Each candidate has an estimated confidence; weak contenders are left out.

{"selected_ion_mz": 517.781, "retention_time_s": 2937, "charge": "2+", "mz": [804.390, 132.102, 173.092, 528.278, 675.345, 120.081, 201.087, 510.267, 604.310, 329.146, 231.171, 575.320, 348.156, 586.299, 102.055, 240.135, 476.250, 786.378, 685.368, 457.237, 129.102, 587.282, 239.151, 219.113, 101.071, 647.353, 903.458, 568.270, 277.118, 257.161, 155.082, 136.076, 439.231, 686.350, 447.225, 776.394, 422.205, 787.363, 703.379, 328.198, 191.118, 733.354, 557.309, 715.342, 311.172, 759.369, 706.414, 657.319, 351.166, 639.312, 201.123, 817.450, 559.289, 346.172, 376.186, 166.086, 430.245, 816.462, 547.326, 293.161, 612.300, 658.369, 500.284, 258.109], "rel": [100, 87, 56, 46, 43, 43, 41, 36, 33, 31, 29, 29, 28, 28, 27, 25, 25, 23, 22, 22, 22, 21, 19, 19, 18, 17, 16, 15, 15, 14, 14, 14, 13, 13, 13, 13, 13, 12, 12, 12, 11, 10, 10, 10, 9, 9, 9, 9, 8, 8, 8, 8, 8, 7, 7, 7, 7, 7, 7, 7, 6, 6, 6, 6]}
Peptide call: AEQKAFEVI - almost certain
Modifications: none
Elemental formula: C47H75N11O15
Calculated mass: 1033.5444 Da
Backbone bonds with an ion: 7 of 8
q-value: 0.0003
From protein: Protein CBFA2T2 (CBFA2T2, O43439)
Organism: Homo sapiens
Order taken from the database: A1-E2
Peak annotations: Q immonium 101.071, E immonium 102.055, F immonium 120.081, y1 132.102, a2 173.092, int. AF-CO 191.118, b2 201.087, int. AF 219.113, y2 231.171, int. QK 257.161, int. EQ 258.109, int. FE 277.118, int. QKA 328.198, b3 329.146, int. AFE 348.156, int. FEV 376.186, b4-H2O 439.231, int. AFEV 447.225, b4 457.237, int. KAFE 476.250, a5 500.284, b5-H2O 510.267, b5 528.278, a6 647.353, b6 675.345, y6 706.414, a7 776.394, b7-H2O 786.378, b7-NH3 787.363, b7 804.390, y7-H2O 816.462, y7-NH3 817.450, b8 903.458

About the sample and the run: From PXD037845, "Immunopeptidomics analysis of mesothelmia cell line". Organism of origin: Homo sapiens. Protease: none. Tandem mass spectra were obtained on Orbitrap Fusion.